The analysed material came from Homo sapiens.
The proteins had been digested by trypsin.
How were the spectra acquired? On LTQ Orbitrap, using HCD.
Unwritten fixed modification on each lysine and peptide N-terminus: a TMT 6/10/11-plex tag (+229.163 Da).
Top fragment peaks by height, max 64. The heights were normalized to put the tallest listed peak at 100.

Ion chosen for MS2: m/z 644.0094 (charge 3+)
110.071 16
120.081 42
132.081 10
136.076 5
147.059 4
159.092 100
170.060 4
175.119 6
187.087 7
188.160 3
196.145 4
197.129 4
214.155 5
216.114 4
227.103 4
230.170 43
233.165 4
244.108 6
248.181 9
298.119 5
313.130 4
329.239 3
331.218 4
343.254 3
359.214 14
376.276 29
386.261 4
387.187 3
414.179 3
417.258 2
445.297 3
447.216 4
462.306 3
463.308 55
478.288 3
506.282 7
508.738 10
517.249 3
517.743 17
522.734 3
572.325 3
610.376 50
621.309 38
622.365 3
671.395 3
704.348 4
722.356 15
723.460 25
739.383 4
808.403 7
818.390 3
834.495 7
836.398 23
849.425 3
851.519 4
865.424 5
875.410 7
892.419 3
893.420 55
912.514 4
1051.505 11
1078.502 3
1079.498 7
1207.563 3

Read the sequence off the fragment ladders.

The precursor at m/z 644.0094, charge 3+, has a neutral mass of 1929.006 Da.

The y ions, taken from the C-terminus, build up from water plus a proton (19.018):
y1 376.276: +357.258 = K(+229.16)
y2 463.308: +87.032 = S
y3 610.376: +147.068 = F
y4 723.460: +113.084 = L/I
y5 851.519: +128.059 = Q
Going from the last y ion to the whole peptide (MH+): 1078.49 = a gap, left open

b-ion series, N-terminus onward, starting at 1.007 (a proton):
b1 359.214: +358.207 = E with the terminal +229.16
b2 506.282: +147.068 = F
b3 621.309: +115.027 = D
b4 722.356: +101.047 = T
b5 836.398: +114.042 = N
b6 893.420: +57.022 = G
b7 1079.498: +186.078 = W
b8 1207.563: +128.065 = Q

The match is EFDTNGWQLFSK (calculated mass 1929.004 Da). The mass differences alone cannot distinguish L from I.

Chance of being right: 99%
Marked peaks: 120.081 immonium F | 159.092 immonium W | 216.114 internal GW-CO | 230.170 intact tag | 244.108 internal GW | 331.218 a1 | 359.214 b1 | 376.276 y1 | 417.258 y5-H2O(2+) | 445.297 y2-H2O | 463.308 y2 | 478.288 a2 | 506.282 b2 | 610.376 y3 | 621.309 b3 | 704.348 b4-H2O | 722.356 b4 | 723.460 y4 | 808.403 a5 | 818.390 b5-H2O | 834.495 y5-NH3 | 836.398 b5 | 851.519 y5 | 865.424 a6 | 875.410 b6-H2O | 893.420 b6 | 1051.505 a7 | 1079.498 b7 | 1207.563 b8